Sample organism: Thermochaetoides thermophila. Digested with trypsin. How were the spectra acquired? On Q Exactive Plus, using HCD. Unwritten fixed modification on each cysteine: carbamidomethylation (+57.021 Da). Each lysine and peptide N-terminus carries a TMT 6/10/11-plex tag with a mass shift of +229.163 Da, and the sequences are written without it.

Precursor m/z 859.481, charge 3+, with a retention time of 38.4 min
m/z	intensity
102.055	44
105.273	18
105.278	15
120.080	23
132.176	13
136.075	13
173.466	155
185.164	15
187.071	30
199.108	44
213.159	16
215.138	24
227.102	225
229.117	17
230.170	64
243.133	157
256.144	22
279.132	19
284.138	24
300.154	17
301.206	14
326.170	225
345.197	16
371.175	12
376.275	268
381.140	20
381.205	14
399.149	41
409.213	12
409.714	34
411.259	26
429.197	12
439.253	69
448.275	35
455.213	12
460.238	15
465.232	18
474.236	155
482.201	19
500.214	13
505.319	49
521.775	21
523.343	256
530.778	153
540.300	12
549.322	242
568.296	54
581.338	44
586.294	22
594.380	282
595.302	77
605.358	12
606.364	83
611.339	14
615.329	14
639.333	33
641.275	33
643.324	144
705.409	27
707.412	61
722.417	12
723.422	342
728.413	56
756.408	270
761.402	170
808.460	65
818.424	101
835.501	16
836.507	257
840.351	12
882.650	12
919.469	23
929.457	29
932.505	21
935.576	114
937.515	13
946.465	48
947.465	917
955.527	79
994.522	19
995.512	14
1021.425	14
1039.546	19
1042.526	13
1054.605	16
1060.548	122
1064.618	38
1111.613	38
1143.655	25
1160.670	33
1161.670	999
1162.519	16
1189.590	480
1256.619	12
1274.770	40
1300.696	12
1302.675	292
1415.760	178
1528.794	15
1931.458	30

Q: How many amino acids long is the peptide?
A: 19 residues in total.

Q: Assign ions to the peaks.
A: y1 +K = 376.28, y2 +F = 523.34, y3 +A = 594.38, y4 +E = 723.42, y5 +I = 836.51, y6 +V = 935.58, y7 +E = 1064.62, y8 +P = 1161.67, y8²⁺ = 581.34, b1 +A = 301.21, b2 +F = 448.28, b3 +T = 549.32, b5 +PD = 761.40, b6 +G = 818.42, b7 +E = 947.47, b8 +L = 1060.55, b9 +E = 1189.59, b10 +L = 1302.68, b11 +I = 1415.76, y4-H2O = 705.41, y8-H2O = 1143.66, b7-H2O = 929.46, a7 = 919.47, internal VI-CO = 185.16, internal GE = 187.07, internal TP = 199.11, internal VI = 213.16, internal EL-CO = 215.14, internal PE = 227.10, internal EV = 229.12, internal EL = 243.13, internal GEL = 300.15, internal PEV = 326.17, internal PDGE = 399.15, internal GELE = 429.20, internal IPEV = 439.25, internal PEVIE = 568.30, internal PEVIEA = 639.33, internal PDGELE = 641.28, E immonium = 102.06, F immonium = 120.08, tag ion = 230.17

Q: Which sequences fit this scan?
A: {"AFTPDGELELIPEVIEAFK": "confident, 99%"}

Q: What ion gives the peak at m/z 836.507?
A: Peak at m/z 836.507, assigned y5: the last 5 residues (IEAFK), charge 1+.